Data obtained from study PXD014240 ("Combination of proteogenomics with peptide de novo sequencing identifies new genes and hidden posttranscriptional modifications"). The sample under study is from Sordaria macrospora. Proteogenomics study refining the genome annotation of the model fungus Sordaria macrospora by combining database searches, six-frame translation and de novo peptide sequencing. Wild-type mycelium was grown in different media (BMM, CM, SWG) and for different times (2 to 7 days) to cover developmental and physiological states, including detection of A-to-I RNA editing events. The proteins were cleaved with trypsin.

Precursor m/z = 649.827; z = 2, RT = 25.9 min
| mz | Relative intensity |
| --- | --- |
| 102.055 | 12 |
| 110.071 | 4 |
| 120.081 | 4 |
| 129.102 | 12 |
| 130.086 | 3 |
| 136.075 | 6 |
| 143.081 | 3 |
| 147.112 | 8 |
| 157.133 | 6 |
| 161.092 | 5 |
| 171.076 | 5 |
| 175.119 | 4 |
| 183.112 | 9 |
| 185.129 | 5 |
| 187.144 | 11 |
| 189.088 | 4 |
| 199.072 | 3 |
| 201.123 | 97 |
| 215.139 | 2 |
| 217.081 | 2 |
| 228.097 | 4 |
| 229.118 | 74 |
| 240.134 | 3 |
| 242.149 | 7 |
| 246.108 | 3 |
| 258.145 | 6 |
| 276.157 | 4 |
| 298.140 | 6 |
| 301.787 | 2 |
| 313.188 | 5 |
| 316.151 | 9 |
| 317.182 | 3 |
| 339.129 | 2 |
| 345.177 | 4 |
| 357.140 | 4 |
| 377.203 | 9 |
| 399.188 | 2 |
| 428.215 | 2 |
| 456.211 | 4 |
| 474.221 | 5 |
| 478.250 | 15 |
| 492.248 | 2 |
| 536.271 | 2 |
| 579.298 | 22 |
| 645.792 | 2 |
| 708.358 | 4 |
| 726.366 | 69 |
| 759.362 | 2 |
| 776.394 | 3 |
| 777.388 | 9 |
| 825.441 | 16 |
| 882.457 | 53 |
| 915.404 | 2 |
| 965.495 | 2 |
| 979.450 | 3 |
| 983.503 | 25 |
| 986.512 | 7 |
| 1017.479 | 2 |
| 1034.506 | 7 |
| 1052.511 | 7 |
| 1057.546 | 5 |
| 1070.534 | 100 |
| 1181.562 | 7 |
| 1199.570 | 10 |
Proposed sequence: VESTGVFTTTEK
Confidence: secure, 99%
Mods: none; Molecular formula: C56H91N13O22; Calculated monoisotopic mass: 1297.6402 Da; Share of listed intensity explained: 82%; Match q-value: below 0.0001; From protein: Glyceraldehyde-3-phosphate dehydrogenase (GPD, Q8WZN0); Measured neutral mass: 1297.639 Da; Specificity: one end was not made by the enzyme; Residues the ladder does not order: none
Peak identities: [(102.055, "immonium E"), (120.081, "immonium F"), (129.102, "y1-H2O+"), (130.086, "y1-NH3+"), (147.112, "y1+"), (161.092, "internal ST-CO"), (171.076, "internal ST-H2O"), (189.088, "internal ST"), (199.072, "internal ES-H2O"), (201.123, "a2+"), (217.081, "internal ES"), (228.097, "internal STG-H2O"), (229.118, "b2+"), (246.108, "internal STG"), (258.145, "y2-H2O+"), (276.157, "y2+"), (298.140, "b3-H2O+"), (316.151, "b3+"), (345.177, "internal STGV"), (377.203, "y3+"), (399.188, "b4-H2O+"), (456.211, "b5-H2O+"), (474.221, "b5+"), (478.250, "y4+"), (579.298, "y5+"), (708.358, "y6-H2O+"), (726.366, "y6+"), (825.441, "y7+"), (882.457, "y8+"), (965.495, "y9-H2O+"), (983.503, "y9+"), (1070.534, "y10+"), (1181.562, "y11-H2O+"), (1199.570, "y11+")]